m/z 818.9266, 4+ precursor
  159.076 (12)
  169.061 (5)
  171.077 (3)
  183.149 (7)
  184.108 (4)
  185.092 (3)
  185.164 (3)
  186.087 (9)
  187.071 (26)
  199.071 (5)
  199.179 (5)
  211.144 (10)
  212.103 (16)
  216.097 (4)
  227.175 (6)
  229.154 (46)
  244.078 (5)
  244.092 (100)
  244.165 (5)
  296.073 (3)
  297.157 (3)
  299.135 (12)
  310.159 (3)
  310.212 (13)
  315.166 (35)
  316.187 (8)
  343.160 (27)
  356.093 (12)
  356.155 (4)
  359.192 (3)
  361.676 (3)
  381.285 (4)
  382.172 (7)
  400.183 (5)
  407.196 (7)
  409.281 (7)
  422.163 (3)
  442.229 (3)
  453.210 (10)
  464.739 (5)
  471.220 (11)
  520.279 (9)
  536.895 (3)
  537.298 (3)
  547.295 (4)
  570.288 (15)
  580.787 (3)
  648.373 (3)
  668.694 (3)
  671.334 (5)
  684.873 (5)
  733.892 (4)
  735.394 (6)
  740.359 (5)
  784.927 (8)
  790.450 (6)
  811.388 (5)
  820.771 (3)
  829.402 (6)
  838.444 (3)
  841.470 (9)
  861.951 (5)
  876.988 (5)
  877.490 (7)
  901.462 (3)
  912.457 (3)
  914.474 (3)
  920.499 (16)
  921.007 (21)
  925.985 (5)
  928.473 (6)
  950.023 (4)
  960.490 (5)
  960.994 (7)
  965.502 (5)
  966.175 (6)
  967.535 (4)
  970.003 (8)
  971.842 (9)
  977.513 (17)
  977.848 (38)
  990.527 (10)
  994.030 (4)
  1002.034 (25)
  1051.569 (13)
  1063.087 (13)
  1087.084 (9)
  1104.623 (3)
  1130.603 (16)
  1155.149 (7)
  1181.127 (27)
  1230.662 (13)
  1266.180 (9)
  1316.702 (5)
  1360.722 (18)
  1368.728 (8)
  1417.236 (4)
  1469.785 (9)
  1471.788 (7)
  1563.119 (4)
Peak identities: 159.08 a2 | 169.06 b2-H2O | 184.11 internal PN-CO | 187.07 b2 | 212.10 internal PN | 216.10 a3 | 244.09 b3 | 299.14 internal PNS | 315.17 a4 | 343.16 b4 | 359.19 internal STAV | 400.18 internal PNST | 407.20 y3 | 442.23 internal QIAE | 471.22 internal PNSTA | 520.28 y4 | 570.29 internal PNSTAV | 648.37 y5 | 684.87 y12(2+) | 735.39 y13(2+) | 784.93 y14(2+) | 790.45 y7 | 820.77 y23(3+) | 841.47 y15(2+) | 876.99 y16(2+) | 877.49 y16(2+) M+1 | 920.50 y17(2+) | 921.01 y17(2+) M+1 | 977.51 y28(3+) | 977.85 y28(3+) M+1 | 990.53 y9 | 1002.03 y18(2+) | 1051.57 y19(2+) | 1087.08 y20(2+) | 1130.60 y21(2+) | 1181.13 y22(2+) | 1230.66 y23(2+) | 1266.18 y24(2+) | 1316.70 y25(2+) | 1368.73 y12 | 1417.24 y27(2+) | 1469.79 y13
Candidates: {"DAGVPNSTAVTSAVYSALVTHQIAEAAKIMEK": 0.99}
Mods: none; Formula: C142H234N38O48S; Error: +0.4 ppm; Matched intensity: 61%; Backbone bonds with an ion: 23 of 31; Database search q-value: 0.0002; Source protein: Leucine-rich PPR motif-containing protein, mitochondrial (bsf, Q9VJ86); Species: Drosophila melanogaster; Neutral mass: 3271.677 Da; Residues whose order the peaks leave open: D1-A2, N6-S7, H21-I23, A24-E25, M30-K32

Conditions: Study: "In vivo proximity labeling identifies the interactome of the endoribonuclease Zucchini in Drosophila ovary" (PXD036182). The sample under study is from Drosophila melanogaster. Sample conditions: material: ovary; extract: streptavidin-enriched biotinylated peptides. Protease for the digest: trypsin. Data were collected with HCD fragmentation on Orbitrap Eclipse.